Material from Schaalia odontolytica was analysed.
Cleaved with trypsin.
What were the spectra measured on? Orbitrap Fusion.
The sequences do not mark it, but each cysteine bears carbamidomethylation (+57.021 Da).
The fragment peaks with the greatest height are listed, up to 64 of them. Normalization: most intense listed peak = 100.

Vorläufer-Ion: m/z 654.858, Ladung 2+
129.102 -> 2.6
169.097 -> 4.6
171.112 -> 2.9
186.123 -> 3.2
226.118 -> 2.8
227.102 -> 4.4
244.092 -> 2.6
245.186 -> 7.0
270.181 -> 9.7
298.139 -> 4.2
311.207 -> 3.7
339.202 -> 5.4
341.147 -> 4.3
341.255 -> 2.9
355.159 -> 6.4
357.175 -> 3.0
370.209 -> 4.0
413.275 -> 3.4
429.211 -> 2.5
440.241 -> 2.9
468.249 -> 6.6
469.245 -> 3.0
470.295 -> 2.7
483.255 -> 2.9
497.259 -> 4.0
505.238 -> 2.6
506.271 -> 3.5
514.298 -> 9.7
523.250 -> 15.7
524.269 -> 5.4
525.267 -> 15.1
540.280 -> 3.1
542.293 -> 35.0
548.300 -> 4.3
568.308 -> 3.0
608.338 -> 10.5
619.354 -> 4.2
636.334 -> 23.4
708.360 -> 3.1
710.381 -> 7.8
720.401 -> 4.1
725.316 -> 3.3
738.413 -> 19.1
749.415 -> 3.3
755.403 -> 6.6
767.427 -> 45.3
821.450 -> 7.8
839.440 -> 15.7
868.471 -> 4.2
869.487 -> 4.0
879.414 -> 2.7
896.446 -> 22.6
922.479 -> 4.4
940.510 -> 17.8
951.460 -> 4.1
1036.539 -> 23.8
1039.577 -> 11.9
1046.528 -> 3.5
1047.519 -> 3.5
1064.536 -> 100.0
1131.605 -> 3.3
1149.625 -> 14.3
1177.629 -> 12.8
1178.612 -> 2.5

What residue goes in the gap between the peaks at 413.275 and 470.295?
The gap equals 57.020 and corresponds to glycine (G), which has a residue mass of 57.021.

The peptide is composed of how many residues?
13 residues long.

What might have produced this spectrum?
GKENIPAEGPAIL (confidence 90%)

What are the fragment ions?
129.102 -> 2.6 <unassigned>
169.097 -> 4.6 <b2-17>
171.112 -> 2.9 <unassigned>
186.123 -> 3.2 <b2>
226.118 -> 2.8 <internal GPA>
227.102 -> 4.4 <unassigned>
244.092 -> 2.6 <internal EN>
245.186 -> 7.0 <y2>
270.181 -> 9.7 <unassigned>
298.139 -> 4.2 <b3-17>
311.207 -> 3.7 <unassigned>
339.202 -> 5.4 <internal GPAI>
341.147 -> 4.3 <unassigned>
341.255 -> 2.9 <unassigned>
355.159 -> 6.4 <internal PAEG>
357.175 -> 3.0 <internal ENI>
370.209 -> 4.0 <unassigned>
413.275 -> 3.4 <y4>
429.211 -> 2.5 <b4>
440.241 -> 2.9 <unassigned>
468.249 -> 6.6 <unassigned>
469.245 -> 3.0 <unassigned>
470.295 -> 2.7 <y5>
483.255 -> 2.9 <unassigned>
497.259 -> 4.0 <b10(2+)>
505.238 -> 2.6 <unassigned>
506.271 -> 3.5 <unassigned>
514.298 -> 9.7 <a5>
523.250 -> 15.7 <internal PAEGPA>
524.269 -> 5.4 <unassigned>
525.267 -> 15.1 <b5-17>
540.280 -> 3.1 <unassigned>
542.293 -> 35.0 <b5>
548.300 -> 4.3 <unassigned>
568.308 -> 3.0 <unassigned>
608.338 -> 10.5 <unassigned>
619.354 -> 4.2 <unassigned>
636.334 -> 23.4 <unassigned>
708.360 -> 3.1 <unassigned>
710.381 -> 7.8 <b7>
720.401 -> 4.1 <unassigned>
725.316 -> 3.3 <unassigned>
738.413 -> 19.1 <unassigned>
749.415 -> 3.3 <y8-18>
755.403 -> 6.6 <unassigned>
767.427 -> 45.3 <y8>
821.450 -> 7.8 <unassigned>
839.440 -> 15.7 <unassigned>
868.471 -> 4.2 <unassigned>
869.487 -> 4.0 <unassigned>
879.414 -> 2.7 <b9-17>
896.446 -> 22.6 <b9>
922.479 -> 4.4 <unassigned>
940.510 -> 17.8 <unassigned>
951.460 -> 4.1 <unassigned>
1036.539 -> 23.8 <a11>
1039.577 -> 11.9 <unassigned>
1046.528 -> 3.5 <b11-18>
1047.519 -> 3.5 <b11-17>
1064.536 -> 100.0 <b11>
1131.605 -> 3.3 <unassigned>
1149.625 -> 14.3 <a12>
1177.629 -> 12.8 <b12>
1178.612 -> 2.5 <unassigned>

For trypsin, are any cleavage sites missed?
The number of missed sites is 1: after K2.

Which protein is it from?
Glycerol acyltransferase (APY09_07040, A0A0V8RT17), residues 25 to 37 (other genes whose proteins hold it: 3).

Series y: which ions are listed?
y2, y4, y5 and y8.